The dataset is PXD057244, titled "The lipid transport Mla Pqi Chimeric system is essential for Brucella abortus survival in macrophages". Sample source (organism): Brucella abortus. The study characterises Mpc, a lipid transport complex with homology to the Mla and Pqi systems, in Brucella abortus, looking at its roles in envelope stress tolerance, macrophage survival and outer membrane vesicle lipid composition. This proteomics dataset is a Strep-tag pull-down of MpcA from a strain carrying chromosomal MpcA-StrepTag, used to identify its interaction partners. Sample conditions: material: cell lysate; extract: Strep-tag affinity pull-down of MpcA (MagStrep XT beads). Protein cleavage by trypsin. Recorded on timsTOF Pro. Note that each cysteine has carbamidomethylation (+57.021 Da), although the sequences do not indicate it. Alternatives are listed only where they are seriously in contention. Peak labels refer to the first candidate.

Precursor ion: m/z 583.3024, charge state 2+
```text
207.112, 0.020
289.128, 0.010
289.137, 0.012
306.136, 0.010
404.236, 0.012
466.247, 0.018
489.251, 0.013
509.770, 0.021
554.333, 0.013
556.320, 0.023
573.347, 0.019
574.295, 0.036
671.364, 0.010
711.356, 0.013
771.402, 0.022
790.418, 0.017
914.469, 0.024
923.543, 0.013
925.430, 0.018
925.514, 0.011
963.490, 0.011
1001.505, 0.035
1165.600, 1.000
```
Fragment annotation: 573.35 y4 | 466.25 y8++ | 509.77 y9++ | 556.32 y4-NH3 | 771.40 y6-H2O | 914.47 y8-NH3 | 1001.51 y9-NH3 | 207.11 a2 | 574.30 prec-H2O++ | 1165.60 prec
Call: FSAATDEIRR
ID confidence: 90%
Competing matches: nothing close
Formula: C49H80N16O17; Calculated mass: 1164.5887 Da; Intensity explained: 88%; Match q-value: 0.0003; Protein match: Kinesin (BruAb1_1029, Q57DA5); Neutral mass: 1164.590 Da; Order not shown by the fragments: A3-D6, E7-R10